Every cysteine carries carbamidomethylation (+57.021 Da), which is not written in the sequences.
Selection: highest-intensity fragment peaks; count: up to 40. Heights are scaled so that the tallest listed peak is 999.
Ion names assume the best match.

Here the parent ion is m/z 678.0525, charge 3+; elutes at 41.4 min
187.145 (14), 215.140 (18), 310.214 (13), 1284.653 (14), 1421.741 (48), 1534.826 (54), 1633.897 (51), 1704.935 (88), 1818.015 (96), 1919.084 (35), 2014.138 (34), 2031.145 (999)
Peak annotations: 1421.741 y12, 1534.826 y13, 1633.897 y14, 1704.935 y15, 1818.015 y16, 1919.084 y17, 215.140 b2, 310.214 b3-H2O, 187.145 a2
Suggested sequence: LTIAVLHRPVNNPGQFQK (prob. 0.90)
Mods: none; Formula: C92H150N28O24; Theoretical neutral mass: 2031.1378 Da; Error: -1.0 ppm; Backbone bonds with an ion: 6 of 17; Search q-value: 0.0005; Observed mass: 2031.136 Da; Order taken from the database: H7-K18

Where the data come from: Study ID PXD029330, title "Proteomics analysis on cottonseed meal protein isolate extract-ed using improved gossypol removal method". Material from Gossypium hirsutum was analysed. Conditions of this sample: material: cottonseed meal protein isolate; treatment: gossypol removal (phosphoric acid in ethanol). Cleavage enzyme: trypsin. Which instrument? TripleTOF 6600.